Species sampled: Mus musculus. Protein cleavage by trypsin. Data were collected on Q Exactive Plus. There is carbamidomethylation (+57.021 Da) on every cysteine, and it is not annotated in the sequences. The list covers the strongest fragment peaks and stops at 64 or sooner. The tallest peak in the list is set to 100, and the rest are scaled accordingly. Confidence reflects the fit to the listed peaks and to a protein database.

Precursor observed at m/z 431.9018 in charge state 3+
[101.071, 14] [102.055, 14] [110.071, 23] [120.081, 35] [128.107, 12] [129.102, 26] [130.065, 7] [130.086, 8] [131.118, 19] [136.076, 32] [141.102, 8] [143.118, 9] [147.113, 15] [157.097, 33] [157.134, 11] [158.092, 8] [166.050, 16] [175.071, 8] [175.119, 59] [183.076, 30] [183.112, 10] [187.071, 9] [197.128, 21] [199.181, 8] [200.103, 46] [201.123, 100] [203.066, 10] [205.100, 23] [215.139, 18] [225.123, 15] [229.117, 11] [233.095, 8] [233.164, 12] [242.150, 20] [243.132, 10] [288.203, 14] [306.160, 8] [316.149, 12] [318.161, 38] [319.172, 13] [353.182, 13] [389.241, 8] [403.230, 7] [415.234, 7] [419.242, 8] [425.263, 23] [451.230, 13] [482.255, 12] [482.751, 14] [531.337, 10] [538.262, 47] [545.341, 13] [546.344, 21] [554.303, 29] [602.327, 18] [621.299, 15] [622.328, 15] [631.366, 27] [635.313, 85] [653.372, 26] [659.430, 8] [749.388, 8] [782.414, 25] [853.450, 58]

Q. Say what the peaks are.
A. {"175.119": "y1 +R", "288.203": "y2 +L", "425.263": "y3 +H", "554.303": "y4 +E", "653.372": "y5 +V", "782.414": "y6 +E", "853.450": "y7 +A", "200.103": "b2 +AQ", "158.092": "y1-NH3", "482.255": "y8-H2O^2", "183.076": "b2-NH3", "101.071": "Imm-Q", "102.055": "Imm-E", "110.071": "Imm-H"}

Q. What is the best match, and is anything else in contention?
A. AQLQAEVEHLR (confidence 99%)

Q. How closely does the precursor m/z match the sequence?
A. The m/z calculates to 431.9018, so the error is -0.1 ppm.

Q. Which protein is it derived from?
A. Signal-induced proliferation-associated 1-like protein 1 (Sipa1l1, Q8C0T5), residues 1741 to 1751.

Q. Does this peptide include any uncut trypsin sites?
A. Missed cleavages: none.

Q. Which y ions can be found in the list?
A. y1, y2, y3, y4, y5, y6 and y7.